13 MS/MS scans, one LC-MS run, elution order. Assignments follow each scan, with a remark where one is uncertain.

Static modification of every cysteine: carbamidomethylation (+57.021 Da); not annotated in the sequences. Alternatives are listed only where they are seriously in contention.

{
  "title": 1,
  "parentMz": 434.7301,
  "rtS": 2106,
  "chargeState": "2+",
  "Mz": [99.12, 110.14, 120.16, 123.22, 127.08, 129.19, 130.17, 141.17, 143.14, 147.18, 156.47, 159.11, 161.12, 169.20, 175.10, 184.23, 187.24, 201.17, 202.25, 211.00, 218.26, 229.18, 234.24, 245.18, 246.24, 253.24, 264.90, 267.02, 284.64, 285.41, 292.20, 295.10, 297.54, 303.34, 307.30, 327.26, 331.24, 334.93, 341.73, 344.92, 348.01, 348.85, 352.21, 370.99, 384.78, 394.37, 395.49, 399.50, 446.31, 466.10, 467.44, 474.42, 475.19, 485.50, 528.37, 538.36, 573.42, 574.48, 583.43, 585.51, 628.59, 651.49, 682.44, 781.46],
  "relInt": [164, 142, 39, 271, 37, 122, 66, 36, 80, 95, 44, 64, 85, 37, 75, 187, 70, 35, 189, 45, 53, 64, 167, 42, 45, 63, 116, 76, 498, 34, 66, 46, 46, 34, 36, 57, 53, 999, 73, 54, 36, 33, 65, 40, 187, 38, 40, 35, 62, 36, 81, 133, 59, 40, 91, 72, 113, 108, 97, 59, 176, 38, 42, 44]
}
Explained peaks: none
Best match: no confident match

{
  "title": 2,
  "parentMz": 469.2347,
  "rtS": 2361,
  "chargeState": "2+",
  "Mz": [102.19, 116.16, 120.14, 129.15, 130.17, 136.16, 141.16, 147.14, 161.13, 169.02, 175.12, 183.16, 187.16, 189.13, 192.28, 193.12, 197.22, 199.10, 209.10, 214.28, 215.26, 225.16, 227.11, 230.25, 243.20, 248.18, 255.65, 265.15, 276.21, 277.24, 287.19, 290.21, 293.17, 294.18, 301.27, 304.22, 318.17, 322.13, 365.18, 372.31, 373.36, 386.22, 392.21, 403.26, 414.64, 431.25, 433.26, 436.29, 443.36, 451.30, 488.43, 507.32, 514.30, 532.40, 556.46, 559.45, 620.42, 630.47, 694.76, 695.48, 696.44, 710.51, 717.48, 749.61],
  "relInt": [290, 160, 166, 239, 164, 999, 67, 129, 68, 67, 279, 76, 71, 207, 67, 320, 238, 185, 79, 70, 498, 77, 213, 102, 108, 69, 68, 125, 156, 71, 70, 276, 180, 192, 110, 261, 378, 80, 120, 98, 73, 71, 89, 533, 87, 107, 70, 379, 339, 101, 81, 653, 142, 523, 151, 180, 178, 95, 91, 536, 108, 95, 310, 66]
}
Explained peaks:
mz,ion
175.12,y1
304.22,y2
403.26,y3
532.40,y4
695.48,y5
243.20,b2
287.19,y2-NH3
386.22,y3-NH3
514.30,y4-H2O
225.16,b2-H2O
102.19,a1
215.26,a2
136.16,Imm-Y
696.44,y5 isotope
Best match: ELYEVER [very likely]
Elemental formula: C41H64N10O15
Calculated monoisotopic mass: 936.4553 Da
Intensity explained: 37%

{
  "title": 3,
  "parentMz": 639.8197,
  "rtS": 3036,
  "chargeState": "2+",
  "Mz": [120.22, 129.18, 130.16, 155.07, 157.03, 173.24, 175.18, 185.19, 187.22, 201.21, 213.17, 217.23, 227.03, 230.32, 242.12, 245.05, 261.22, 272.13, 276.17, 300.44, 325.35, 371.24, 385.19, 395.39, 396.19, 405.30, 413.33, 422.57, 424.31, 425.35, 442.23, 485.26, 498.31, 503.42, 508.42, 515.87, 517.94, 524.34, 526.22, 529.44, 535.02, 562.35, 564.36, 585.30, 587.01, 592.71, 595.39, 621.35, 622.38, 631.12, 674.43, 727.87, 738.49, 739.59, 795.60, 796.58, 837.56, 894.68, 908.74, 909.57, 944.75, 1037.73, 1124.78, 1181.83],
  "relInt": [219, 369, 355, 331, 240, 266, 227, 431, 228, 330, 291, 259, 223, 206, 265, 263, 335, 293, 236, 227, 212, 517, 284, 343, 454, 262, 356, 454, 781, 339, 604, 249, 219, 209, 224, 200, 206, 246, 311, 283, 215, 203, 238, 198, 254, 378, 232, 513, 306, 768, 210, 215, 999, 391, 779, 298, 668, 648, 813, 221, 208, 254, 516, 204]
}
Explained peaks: none
Best match: no peptide assigned

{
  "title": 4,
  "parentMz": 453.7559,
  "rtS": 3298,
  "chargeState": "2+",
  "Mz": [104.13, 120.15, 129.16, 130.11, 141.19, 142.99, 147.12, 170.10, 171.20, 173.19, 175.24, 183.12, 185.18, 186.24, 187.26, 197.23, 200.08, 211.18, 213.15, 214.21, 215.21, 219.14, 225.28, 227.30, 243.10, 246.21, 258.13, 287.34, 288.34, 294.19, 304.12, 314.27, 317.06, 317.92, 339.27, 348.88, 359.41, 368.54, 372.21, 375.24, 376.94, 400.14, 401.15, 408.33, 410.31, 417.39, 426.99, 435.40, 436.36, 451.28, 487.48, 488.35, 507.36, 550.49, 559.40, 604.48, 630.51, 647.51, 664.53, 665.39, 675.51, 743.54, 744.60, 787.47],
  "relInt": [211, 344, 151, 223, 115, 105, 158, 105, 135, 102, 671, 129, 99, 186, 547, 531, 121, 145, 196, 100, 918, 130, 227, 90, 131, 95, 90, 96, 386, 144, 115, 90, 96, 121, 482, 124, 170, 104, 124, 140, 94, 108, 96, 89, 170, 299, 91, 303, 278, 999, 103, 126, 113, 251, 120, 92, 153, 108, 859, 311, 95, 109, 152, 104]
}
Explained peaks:
mz,ion
175.24,y1
288.34,y2
451.28,y3
550.49,y4
664.53,y5
243.10,b2
647.51,y5-NH3
225.28,b2-H2O
339.27,b3-H2O
215.21,a2
665.39,y5 isotope
Best match: ELNVYLR [very likely]
Elemental formula: C41H67N11O12
Calculated monoisotopic mass: 905.4971 Da
Intensity explained: 40%

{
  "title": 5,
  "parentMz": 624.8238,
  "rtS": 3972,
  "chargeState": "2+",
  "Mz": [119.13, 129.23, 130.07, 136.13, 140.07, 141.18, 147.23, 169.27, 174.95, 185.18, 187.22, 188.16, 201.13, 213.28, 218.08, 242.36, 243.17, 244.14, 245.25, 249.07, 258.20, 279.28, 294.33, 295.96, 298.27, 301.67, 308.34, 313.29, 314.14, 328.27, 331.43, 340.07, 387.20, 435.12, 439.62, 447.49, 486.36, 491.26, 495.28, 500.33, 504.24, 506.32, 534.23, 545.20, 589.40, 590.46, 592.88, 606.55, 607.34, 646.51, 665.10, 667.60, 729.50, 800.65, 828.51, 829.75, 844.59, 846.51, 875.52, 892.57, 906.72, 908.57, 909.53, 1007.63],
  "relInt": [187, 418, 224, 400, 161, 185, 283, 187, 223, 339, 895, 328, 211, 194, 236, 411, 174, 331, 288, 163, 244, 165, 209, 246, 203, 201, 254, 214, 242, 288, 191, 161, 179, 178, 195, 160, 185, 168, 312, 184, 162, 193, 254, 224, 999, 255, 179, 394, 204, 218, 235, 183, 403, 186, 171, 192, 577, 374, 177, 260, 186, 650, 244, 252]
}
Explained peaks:
mz,ion
589.40,y5
908.57,y8
1007.63,y9
129.23,b2
242.36,b3
313.29,a4
495.28,b6-H2O or y9-H2O^2+
590.46,y5 isotope
909.53,y8 isotope
Best match: AGLVDGM[Oxidation]PGFIR [likely]

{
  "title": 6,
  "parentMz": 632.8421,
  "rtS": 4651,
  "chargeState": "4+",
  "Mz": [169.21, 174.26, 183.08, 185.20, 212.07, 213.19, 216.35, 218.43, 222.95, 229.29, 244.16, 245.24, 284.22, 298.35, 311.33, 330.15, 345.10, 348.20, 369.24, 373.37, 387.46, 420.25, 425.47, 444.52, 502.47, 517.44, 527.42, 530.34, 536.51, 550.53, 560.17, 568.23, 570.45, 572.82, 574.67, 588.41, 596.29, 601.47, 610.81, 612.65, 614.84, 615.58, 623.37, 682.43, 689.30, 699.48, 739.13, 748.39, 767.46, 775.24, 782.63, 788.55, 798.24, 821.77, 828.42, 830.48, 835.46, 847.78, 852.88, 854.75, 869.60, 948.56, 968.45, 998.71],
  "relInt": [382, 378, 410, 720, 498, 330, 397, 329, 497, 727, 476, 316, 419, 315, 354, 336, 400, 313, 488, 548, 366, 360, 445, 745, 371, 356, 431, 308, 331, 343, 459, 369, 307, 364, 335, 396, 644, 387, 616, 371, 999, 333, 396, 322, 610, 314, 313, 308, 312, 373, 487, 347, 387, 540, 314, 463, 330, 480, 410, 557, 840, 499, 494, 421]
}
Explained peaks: none
Best match: unassigned

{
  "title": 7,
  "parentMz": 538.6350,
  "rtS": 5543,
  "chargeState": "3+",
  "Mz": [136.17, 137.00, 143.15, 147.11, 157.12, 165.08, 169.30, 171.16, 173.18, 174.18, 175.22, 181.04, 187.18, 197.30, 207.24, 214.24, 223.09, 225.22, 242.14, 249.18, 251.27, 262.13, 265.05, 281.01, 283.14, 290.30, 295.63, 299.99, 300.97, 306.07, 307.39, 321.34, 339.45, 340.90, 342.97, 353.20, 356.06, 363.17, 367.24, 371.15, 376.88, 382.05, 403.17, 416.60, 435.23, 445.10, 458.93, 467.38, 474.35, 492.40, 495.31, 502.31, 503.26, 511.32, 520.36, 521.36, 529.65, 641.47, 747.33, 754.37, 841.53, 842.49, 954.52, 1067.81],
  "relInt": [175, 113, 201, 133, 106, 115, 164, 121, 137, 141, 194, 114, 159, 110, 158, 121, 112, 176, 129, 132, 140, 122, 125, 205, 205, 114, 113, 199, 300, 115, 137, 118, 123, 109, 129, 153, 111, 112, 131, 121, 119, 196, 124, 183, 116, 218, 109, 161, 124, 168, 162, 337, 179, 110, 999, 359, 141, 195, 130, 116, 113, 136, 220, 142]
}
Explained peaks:
mz,ion
147.11,y1
641.47,y5
754.37,y6
841.53,y7
954.52,y8
1067.81,y9
143.15,b2
242.14,b3
214.24,a3
136.17,Imm-Y
Best match: AAVAAYILSLHDELK [very likely]
Elemental formula: C74H120N18O22
Calculated monoisotopic mass: 1612.8825 Da
Intensity explained: 15%
Protein: Oxidoreductase, short-chain dehydrogenase/reductase family (DR_0543, Q9RWX2)
Residues: 150-164

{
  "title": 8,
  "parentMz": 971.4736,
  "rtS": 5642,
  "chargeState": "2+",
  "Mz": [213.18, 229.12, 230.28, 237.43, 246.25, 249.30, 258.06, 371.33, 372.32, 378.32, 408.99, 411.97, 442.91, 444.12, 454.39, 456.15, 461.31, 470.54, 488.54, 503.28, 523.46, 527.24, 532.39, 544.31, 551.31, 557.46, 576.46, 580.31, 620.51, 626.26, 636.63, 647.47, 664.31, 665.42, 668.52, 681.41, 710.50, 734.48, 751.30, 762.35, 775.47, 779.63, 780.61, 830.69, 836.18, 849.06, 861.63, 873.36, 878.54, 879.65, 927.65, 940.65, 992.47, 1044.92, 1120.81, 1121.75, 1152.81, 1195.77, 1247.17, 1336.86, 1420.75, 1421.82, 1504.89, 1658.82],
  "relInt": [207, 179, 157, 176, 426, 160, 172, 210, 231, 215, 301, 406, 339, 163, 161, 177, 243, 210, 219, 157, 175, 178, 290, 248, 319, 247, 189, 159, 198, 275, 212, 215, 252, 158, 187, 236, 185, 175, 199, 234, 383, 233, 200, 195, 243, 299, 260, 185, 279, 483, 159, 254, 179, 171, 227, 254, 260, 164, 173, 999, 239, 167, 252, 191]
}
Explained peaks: none
Best match: no reliable match

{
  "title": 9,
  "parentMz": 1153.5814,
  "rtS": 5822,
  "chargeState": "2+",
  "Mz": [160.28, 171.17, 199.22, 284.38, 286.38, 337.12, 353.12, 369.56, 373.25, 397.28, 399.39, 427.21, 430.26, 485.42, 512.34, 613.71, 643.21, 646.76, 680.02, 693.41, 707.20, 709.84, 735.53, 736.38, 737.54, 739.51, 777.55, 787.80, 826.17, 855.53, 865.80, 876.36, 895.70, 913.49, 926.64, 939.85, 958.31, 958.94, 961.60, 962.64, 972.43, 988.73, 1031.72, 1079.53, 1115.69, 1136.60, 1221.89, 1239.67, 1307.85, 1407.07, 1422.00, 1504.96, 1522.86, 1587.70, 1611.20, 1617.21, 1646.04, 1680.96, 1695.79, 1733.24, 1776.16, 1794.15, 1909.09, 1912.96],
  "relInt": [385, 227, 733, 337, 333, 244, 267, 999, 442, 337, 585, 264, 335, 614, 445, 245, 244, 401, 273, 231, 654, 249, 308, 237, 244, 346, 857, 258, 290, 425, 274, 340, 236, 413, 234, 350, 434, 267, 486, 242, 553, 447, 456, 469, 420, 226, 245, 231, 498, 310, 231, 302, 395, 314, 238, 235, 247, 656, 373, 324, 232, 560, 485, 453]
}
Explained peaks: none
Best match: no confident match

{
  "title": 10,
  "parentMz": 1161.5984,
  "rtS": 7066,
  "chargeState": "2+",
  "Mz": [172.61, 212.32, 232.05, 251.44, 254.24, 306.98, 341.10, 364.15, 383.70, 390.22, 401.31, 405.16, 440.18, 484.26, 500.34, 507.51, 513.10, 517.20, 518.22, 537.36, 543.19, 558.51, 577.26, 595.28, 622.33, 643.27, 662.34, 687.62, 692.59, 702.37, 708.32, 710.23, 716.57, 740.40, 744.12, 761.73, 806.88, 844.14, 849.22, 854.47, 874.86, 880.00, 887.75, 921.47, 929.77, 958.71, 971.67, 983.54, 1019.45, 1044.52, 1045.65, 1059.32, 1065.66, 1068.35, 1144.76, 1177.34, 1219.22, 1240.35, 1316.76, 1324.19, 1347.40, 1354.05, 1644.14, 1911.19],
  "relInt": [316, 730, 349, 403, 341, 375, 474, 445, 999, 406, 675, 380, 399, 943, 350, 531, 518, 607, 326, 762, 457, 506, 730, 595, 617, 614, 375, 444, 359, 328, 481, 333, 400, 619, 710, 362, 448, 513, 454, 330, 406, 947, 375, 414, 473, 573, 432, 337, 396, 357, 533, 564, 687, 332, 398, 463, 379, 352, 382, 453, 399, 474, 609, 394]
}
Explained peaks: none
Best match: unassigned

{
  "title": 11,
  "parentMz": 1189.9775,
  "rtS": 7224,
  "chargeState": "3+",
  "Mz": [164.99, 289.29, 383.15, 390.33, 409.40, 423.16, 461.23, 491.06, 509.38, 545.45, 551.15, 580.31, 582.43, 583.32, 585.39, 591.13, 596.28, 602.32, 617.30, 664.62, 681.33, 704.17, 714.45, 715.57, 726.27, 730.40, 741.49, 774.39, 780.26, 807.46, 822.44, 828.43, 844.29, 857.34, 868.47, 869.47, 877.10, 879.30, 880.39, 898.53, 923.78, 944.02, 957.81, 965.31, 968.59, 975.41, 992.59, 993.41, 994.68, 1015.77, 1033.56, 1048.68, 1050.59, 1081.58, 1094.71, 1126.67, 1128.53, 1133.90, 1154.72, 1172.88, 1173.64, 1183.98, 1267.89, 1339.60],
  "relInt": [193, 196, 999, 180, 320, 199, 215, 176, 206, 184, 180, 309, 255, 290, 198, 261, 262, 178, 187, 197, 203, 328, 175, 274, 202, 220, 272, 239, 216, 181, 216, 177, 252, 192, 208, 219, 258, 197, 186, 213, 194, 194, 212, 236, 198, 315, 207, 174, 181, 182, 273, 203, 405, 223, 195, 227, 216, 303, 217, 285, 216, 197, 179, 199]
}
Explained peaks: none
Best match: no peptide assigned

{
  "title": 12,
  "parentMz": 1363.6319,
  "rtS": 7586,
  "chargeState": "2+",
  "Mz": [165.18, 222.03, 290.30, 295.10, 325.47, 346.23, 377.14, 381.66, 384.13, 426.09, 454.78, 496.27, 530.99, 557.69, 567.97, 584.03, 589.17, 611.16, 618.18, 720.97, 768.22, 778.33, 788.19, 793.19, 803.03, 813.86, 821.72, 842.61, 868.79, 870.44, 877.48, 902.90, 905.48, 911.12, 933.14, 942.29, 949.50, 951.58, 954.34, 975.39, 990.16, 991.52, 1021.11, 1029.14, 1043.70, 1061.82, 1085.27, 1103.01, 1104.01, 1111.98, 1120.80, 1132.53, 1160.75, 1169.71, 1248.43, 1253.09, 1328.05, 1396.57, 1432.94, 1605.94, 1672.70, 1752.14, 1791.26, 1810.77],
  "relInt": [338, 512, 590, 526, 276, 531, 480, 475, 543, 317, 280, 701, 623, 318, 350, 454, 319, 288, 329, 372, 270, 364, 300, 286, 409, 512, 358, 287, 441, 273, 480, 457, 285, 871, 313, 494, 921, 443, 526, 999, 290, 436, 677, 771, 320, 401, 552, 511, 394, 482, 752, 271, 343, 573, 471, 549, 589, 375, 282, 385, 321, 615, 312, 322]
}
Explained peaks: none
Best match: no peptide assigned

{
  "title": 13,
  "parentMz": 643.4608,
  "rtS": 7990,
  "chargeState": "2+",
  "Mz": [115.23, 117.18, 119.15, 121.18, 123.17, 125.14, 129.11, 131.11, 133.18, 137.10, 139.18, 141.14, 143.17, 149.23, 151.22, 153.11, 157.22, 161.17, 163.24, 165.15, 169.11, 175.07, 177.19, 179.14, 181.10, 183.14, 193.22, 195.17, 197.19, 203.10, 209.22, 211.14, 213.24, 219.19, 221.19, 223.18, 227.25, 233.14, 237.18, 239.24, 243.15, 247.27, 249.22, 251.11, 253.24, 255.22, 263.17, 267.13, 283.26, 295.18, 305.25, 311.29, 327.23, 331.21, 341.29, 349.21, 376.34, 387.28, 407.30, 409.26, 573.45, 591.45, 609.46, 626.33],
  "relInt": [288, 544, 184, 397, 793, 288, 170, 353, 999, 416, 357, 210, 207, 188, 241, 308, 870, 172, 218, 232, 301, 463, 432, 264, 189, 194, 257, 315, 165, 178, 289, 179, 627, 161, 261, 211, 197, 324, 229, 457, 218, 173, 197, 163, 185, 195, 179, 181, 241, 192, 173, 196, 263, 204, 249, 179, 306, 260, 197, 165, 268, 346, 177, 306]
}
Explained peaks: none
Best match: none found

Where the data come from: The peptides result from digestion with trypsin. The experiment used HCD for fragmentation. The fragment scans are low resolution (about ±0.5 m/z).